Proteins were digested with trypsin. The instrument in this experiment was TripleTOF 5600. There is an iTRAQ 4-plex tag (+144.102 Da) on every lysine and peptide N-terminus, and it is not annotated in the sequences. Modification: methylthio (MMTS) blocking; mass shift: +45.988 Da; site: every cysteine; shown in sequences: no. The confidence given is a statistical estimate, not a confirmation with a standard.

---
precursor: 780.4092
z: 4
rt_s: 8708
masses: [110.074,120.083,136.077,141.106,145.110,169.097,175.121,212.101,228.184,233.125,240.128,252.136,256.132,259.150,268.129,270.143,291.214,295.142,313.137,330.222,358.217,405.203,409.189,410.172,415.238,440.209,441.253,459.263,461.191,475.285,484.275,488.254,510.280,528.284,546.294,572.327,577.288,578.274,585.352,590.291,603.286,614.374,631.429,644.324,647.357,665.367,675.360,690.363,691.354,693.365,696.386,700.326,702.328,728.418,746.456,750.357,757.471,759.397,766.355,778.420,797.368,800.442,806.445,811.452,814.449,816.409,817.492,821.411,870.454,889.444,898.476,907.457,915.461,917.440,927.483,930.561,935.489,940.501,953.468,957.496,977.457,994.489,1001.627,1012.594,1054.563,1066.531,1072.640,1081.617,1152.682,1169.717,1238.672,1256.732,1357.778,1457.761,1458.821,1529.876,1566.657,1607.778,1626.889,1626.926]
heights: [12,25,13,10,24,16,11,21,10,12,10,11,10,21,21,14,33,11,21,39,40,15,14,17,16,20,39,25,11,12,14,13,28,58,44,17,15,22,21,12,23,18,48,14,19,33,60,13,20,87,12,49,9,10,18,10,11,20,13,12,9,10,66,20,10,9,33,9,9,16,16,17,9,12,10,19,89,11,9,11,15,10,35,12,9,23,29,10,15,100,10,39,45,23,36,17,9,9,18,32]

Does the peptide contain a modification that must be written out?
No, there is none to report.

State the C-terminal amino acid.
Arginine, symbol R.

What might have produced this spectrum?
1. GGVTSFLEMPNTNPATTSPAALADKLAR (almost certain, 99%)

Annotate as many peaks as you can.
- 120.083: imm F
- 145.110: tag ion
- 169.097: internal PA
- 175.121: y1
- 212.101: internal PN
- 259.150: b2
- 270.143: internal PAT
- 330.222: a3
- 358.217: b3
- 441.253: b4-H2O
- 459.263: b4
- 528.284: b5-H2O
- 546.294: b5
- 585.352: y10++
- 631.429: y4
- 665.367: a6
- 675.360: b6-H2O
- 693.365: b6
- 746.456: y5
- 806.445: b7
- 817.492: y6
- 930.561: y7
- 935.489: b8
- 1001.627: y8
- 1066.531: b9
- 1072.640: y9
- 1152.682: y10-NH3
- 1169.717: y10
- 1256.732: y11
- 1357.778: y12
- 1458.821: y13
- 1529.876: y14
- 1626.926: y15